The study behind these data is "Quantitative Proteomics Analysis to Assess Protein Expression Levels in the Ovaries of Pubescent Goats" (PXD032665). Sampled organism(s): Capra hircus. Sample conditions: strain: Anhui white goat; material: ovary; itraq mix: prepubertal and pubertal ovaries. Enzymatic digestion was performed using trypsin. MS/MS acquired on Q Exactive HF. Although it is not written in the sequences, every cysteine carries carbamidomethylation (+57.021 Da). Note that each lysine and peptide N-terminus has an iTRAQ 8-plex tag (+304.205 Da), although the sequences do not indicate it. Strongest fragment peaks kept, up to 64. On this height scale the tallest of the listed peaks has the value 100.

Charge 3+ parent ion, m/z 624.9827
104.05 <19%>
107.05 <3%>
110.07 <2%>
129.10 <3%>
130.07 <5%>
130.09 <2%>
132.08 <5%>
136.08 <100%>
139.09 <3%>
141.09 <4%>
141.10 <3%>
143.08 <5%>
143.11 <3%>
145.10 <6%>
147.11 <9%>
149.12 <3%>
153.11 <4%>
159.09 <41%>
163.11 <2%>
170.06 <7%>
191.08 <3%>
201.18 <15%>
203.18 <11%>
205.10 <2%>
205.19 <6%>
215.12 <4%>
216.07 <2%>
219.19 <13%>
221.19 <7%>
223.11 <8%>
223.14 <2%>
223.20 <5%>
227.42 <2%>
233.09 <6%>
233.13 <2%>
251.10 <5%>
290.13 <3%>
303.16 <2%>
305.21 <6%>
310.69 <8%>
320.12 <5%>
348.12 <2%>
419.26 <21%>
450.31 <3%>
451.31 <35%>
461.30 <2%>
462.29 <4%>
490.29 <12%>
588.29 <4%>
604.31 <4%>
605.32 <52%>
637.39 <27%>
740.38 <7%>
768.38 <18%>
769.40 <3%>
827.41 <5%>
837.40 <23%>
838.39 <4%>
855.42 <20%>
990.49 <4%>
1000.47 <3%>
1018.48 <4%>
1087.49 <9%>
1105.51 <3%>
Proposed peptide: NADYSYSMWK
Confidence in the match: very strong
Molecular formula: C71[13C]14H125N19[15N]2O24S | Error: -4.0 ppm | Matched intensity: 72% | Bond coverage: 9 of 9 | Measured neutral mass: 1871.926 Da
Fragment annotation: 104.05 = imm(M) | 136.08 = imm(Y) | 159.09 = imm(W) | 223.11 = int YS-CO | 233.09 = int YS-H2O | 251.10 = int YS | 310.69 = y2-NH3^2 | 419.26 = b1 | 451.31 = y1 | 462.29 = a2 | 490.29 = b2 | 588.29 = b3-NH3 | 605.32 = b3 | 637.39 = y2 | 740.38 = a4 | 768.38 = b4 | 827.41 = a5 | 837.40 = b5-H2O | 838.39 = b5-NH3 | 855.42 = b5 | 990.49 = a6 | 1000.47 = b6-H2O | 1018.48 = b6 | 1087.49 = b7-H2O | 1105.51 = b7